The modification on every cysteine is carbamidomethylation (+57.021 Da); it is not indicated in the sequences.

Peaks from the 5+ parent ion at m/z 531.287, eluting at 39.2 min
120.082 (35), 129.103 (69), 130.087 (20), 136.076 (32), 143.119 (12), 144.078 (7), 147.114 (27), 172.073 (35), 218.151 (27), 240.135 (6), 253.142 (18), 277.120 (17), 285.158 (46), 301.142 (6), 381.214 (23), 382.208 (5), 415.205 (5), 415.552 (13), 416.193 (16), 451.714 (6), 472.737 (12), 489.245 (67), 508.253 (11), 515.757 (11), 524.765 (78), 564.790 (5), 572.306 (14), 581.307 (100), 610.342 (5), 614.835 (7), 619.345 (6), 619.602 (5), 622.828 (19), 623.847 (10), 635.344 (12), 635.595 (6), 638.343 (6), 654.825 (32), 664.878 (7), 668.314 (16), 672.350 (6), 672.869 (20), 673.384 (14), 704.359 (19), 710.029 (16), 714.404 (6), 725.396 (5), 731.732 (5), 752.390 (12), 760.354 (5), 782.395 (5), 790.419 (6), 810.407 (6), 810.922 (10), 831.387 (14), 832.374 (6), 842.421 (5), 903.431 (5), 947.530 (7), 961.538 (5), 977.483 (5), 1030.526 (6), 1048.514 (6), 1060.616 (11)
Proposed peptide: NGIIKTDKVFEVM[Oxidation]LATDRSHYAK
Chance of being right: 99%
Elemental formula: C117H190N32O36S | Bonds covered: 12 of 22 | Protein match: Protein-L-isoaspartate(D-aspartate) O-methyltransferase (PCMT1, P22061) | Protein's organism: Homo sapiens
Matched peaks:
120.082 35 imm F
129.103 69 y1-H2O
130.087 20 y1-NH3
136.076 32 imm Y
143.119 12 unassigned
144.078 7 a2
147.114 27 y1
172.073 35 b2
218.151 27 y2
240.135 6 unassigned
253.142 18 unassigned
277.120 17 int FE
285.158 46 b3
301.142 6 unassigned
381.214 23 y3
382.208 5 unassigned
415.205 5 unassigned
415.552 13 unassigned
416.193 16 unassigned
451.714 6 unassigned
472.737 12 unassigned
489.245 67 y8++
508.253 11 unassigned
515.757 11 y9-H2O++
524.765 78 y9++
564.790 5 unassigned
572.306 14 y10-H2O++
581.307 100 y10++
610.342 5 unassigned
614.835 7 b11-NH3++
619.345 6 unassigned
619.602 5 unassigned
622.828 19 y11-CH4SO++
623.847 10 unassigned
635.344 12 unassigned
635.595 6 unassigned
638.343 6 unassigned
654.825 32 y11++
664.878 7 unassigned
668.314 16 unassigned
672.350 6 unassigned
672.869 20 unassigned
673.384 14 unassigned
704.359 19 y12++
710.029 16 unassigned
714.404 6 unassigned
725.396 5 unassigned
731.732 5 unassigned
752.390 12 y19+++
760.354 5 unassigned
782.395 5 unassigned
790.419 6 unassigned
810.407 6 unassigned
810.922 10 unassigned
831.387 14 unassigned
832.374 6 unassigned
842.421 5 y14++
903.431 5 unassigned
947.530 7 unassigned
961.538 5 unassigned
977.483 5 y8
1030.526 6 unassigned
1048.514 6 y9
1060.616 11 unassigned

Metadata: Sample organism: Homo sapiens. The peptides result from digestion with trypsin. Fragmentation technique: HCD.